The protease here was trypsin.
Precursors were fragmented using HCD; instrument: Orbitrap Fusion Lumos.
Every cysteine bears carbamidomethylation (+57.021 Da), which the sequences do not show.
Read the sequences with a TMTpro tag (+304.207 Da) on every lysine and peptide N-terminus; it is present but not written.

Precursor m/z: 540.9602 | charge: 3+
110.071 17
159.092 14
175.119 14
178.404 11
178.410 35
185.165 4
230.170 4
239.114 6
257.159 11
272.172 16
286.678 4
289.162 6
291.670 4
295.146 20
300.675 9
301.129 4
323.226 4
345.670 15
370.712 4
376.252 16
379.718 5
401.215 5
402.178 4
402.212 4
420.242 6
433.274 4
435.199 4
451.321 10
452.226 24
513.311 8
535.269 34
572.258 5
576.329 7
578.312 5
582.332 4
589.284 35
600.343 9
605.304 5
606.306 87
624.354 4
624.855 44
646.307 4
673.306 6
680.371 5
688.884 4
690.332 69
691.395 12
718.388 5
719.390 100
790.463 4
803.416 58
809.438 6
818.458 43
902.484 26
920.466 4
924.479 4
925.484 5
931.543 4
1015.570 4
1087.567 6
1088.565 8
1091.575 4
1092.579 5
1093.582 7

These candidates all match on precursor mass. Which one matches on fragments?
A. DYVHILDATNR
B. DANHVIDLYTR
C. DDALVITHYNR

C: DDALVITHYNR. Matched ions (b and y): 3 for A, 2 for B and 17 for C.

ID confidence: confident
Identified fragments: Imm-H 110.071, y1 175.119, int TH 239.114, y2 289.162, y4++ 295.146, int HY 301.129, y5++ 345.670, y10+++ 401.215, int THY 402.178, y6++ 402.212, b1 420.242, y3-NH3 435.199, y3 452.226, b2 535.269, y4-NH3 572.258, b8-H2O++ 576.329, a3 578.312, y4 589.284, b3 606.306, y5-NH3 673.306, y5 690.332, a4 691.395, b4 719.390, a5 790.463, y6 803.416, b5 818.458, y7 902.484, b6 931.543, y8 1015.570